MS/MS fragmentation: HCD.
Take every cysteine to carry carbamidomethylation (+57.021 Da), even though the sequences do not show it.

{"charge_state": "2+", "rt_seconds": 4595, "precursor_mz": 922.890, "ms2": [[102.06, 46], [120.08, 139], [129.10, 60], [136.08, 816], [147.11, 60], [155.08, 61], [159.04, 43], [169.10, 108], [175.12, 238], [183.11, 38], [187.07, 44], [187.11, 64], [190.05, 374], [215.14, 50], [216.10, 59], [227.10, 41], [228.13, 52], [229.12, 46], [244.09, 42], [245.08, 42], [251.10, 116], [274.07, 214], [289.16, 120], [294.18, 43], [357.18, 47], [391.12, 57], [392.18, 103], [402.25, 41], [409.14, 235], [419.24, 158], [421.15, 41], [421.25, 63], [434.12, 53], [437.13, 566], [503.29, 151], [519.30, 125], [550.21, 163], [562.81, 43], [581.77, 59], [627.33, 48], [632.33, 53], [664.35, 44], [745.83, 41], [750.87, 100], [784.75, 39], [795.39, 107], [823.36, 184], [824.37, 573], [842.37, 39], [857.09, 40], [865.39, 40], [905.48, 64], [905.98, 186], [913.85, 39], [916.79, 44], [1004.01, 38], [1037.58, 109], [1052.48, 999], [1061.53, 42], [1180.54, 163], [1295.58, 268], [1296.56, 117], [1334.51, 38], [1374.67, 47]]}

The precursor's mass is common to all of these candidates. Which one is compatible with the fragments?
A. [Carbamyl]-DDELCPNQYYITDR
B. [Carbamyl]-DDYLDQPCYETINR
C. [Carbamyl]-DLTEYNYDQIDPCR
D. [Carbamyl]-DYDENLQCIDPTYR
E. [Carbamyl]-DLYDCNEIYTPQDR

[Carbamyl]-DDYLDQPCYETINR, candidate B.

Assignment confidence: 99%
Peak assignments:
y8	1052.48
Y immonium	136.08
b3	437.13
y10	1295.58
y1	175.12
a3	409.14
b2	274.07
b4	550.21
y9	1180.54
y4	503.29
y2	289.16
y6	795.39
internal DYL	392.18
internal DQ-CO	216.10
y9-H2O 2+	581.77
y5	632.33
internal IN	228.13
internal TI	215.14
internal LDQ	357.18
internal LD	229.12
E immonium	102.06
b1	159.04
internal DQ	244.09
y3	402.25
internal PCY	421.15